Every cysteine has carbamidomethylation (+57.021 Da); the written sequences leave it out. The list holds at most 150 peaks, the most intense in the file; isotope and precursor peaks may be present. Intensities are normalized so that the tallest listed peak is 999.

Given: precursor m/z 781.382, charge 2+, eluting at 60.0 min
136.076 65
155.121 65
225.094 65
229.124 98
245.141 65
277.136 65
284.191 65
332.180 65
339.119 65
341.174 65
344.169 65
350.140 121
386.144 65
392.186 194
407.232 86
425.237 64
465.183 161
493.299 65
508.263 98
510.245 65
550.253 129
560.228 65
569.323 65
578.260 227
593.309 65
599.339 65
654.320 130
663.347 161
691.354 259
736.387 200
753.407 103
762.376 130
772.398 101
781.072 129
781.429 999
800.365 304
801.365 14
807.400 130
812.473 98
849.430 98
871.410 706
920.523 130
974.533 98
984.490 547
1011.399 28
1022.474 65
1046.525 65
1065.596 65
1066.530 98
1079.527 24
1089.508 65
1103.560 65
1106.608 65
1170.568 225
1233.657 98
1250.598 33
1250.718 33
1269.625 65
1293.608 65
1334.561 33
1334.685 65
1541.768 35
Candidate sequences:
* LDYWLAYETIM(+15.99)K, 0.90
Modifications: oxidation on M11; Molecular formula: C74H108N14O21S; Calculated mass: 1560.7534 Da; Bonds covered: 5 of 11; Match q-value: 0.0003; Precursor neutral mass: 1560.749 Da; Order taken from the database: L1-Y3, Y7-T9, I10-K12
Matched peaks:
y3 407.232
y7 871.410
y8 984.490
y9 1170.568
b3 392.186
b4 578.260
b5 691.354
b6 762.376
y6-CH4SO 736.387
b10-H2O 1250.598
a5 663.347
imm. Y 136.076

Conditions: The digestion used trypsin.